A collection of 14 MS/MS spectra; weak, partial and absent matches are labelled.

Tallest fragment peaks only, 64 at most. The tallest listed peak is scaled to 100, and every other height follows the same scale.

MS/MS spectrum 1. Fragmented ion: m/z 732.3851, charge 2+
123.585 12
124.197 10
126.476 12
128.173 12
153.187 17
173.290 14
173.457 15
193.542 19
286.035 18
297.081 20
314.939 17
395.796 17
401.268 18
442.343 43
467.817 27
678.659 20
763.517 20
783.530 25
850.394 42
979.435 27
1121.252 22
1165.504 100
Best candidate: RM[+15.9949]FENRPSVRR
ID confidence: 0.45
Could also be: other (0.55)
Peak labels:
850.394 b6+

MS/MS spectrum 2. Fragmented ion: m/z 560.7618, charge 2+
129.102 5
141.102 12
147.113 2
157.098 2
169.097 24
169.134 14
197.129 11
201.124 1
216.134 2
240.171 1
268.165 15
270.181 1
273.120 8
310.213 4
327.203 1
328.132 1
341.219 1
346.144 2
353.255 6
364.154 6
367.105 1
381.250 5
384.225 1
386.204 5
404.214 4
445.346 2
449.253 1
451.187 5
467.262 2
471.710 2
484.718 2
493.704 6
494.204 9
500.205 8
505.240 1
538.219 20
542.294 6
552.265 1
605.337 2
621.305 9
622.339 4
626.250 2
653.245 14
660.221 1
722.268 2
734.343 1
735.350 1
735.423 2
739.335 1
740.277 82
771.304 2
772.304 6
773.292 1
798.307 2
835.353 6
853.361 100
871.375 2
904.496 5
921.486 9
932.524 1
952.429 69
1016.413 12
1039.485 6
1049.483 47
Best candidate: unidentified

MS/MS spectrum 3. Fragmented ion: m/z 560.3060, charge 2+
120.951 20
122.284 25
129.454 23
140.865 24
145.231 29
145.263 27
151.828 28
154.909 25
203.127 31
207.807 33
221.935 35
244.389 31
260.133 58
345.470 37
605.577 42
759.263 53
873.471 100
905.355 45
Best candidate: VFDLEDLLR
ID confidence: 0.55
Could also be: other (0.45)
Peak labels:
873.471 y7+

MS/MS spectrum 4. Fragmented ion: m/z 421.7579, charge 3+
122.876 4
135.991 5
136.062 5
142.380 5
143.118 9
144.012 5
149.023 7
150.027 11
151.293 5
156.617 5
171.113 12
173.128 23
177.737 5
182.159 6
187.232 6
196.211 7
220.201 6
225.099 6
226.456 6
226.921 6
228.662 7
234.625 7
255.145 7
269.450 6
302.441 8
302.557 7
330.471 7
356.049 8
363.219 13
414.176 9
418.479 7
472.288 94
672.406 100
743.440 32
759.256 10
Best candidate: no confident match

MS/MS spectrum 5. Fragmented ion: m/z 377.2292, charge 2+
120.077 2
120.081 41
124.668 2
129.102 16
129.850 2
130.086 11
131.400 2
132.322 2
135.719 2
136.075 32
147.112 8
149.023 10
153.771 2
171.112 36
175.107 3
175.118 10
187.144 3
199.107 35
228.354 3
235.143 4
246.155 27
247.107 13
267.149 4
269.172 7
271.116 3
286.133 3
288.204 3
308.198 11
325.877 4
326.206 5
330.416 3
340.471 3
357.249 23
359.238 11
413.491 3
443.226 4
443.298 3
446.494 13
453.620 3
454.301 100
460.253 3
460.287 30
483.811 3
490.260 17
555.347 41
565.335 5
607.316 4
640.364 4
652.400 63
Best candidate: TPTPPLK
ID confidence: 0.85
Could also be: other (0.15)
Precursor mass error: +0.8 ppm
Peak labels:
454.301 y4+
652.400 y6+
555.347 y5+
171.112 a2+
199.107 b2+
357.249 y3+
129.102 y1-H2O+
130.086 y1-NH3+
308.198 int PPL
147.112 y1+
269.172 y5-H2O++

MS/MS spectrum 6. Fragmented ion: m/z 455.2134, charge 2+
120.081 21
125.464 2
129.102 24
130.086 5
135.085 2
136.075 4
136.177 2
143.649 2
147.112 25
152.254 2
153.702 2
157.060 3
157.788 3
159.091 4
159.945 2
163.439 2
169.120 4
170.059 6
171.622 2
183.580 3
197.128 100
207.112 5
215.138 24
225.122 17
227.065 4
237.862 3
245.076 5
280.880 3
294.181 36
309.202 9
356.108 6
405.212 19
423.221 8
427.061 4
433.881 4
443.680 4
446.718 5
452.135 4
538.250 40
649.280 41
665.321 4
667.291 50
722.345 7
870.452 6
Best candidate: ELEDEFK
ID confidence: 0.95
Precursor mass error: -0.5 ppm
Peak labels:
667.291 y5+
649.280 y5-H2O+
538.250 y4+
294.181 y2+
147.112 y1+
129.102 y1-H2O+
215.138 a2+
120.081 imm. F
405.212 y3-H2O+
225.122 b2-H2O+
423.221 y3+
245.076 int ED
130.086 y1-NH3+
227.065 int ED-H2O

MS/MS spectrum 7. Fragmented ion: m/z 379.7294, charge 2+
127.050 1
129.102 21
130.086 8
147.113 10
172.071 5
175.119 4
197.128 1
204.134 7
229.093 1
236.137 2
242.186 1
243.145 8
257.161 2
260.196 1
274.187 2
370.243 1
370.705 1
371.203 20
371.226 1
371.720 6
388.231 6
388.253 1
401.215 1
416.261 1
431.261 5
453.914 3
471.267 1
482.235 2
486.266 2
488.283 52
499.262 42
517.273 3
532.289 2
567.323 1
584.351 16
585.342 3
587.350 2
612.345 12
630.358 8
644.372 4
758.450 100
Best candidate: KAANNLK
ID confidence: 0.55
Could also be: other (0.45)
Peak labels:
758.450 prec+
488.283 y4+
499.262 b5+
129.102 y1-H2O+
584.351 a6+
612.345 b6+
147.113 y1+
130.086 y1-NH3+
630.358 y6+
482.235 b5-NH3+
260.196 y2+
242.186 y2-H2O+
471.267 a5+

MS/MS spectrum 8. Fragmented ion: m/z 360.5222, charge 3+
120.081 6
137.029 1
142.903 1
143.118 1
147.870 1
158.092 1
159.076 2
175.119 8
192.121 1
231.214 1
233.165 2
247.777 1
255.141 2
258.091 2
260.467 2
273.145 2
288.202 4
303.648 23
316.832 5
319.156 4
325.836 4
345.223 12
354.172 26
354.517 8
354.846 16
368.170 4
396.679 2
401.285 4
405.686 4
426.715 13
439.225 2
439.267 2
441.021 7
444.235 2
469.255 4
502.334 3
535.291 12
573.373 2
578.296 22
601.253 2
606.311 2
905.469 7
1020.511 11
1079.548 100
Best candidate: no reliable match

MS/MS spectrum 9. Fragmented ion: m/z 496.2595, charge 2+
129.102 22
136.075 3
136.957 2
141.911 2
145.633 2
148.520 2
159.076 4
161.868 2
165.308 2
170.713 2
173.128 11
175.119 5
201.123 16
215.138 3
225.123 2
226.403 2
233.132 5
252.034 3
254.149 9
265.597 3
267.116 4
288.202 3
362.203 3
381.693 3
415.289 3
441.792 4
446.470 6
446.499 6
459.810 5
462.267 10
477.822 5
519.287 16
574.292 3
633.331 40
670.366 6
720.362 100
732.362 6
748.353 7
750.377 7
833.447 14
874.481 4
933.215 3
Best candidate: ASLSNGSLSR
ID confidence: 0.90
Precursor mass error: -5.0 ppm
Peak labels:
720.362 y7+
633.331 y6+
519.287 y5+
201.123 int SL
833.447 y8+
173.128 int SL-CO
462.267 y4+
254.149 b3-H2O+
175.119 y1+
159.076 b2+

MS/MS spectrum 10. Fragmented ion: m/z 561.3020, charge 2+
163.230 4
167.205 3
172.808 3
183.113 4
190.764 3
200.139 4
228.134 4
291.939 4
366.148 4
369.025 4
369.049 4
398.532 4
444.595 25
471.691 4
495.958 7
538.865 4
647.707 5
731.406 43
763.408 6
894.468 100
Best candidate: none found

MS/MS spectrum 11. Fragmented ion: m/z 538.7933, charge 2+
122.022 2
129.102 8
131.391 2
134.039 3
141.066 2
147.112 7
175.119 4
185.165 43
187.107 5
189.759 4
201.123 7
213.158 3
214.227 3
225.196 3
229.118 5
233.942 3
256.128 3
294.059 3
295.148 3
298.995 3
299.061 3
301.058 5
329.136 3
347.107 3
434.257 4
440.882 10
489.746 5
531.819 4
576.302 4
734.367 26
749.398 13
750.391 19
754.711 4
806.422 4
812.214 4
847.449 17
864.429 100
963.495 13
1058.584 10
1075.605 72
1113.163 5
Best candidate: LVDDTVSSIK
ID confidence: 0.70
Could also be: other (0.30)
Peak labels:
864.429 y8+
185.165 a2+
963.495 y9+
749.398 y7+
129.102 y1-H2O+
201.123 int TV
147.112 y1+
187.107 int VS
434.257 y4+
213.158 b2+

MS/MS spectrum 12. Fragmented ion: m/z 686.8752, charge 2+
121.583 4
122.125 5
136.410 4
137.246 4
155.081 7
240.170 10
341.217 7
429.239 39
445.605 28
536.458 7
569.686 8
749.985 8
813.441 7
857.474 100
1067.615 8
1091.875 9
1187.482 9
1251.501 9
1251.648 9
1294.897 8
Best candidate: unknown

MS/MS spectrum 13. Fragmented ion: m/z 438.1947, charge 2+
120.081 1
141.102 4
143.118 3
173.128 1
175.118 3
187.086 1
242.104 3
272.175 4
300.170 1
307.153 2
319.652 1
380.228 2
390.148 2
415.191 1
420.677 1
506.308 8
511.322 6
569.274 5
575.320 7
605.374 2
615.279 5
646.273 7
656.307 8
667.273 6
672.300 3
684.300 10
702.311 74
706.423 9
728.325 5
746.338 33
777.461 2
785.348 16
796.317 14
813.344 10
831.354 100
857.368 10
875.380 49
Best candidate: unidentified

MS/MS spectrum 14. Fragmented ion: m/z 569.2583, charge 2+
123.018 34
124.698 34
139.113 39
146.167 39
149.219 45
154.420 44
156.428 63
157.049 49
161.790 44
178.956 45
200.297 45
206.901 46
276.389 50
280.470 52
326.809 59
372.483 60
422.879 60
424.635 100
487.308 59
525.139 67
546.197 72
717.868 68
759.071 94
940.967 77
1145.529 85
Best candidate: none found

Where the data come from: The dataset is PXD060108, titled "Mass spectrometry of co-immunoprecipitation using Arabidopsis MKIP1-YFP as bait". Organism of origin: Arabidopsis thaliana. Protease: trypsin. The spectra were recorded on Q Exactive. Peaks come from MaxQuant's processed lists, in which most multiply charged fragments are given as 1+.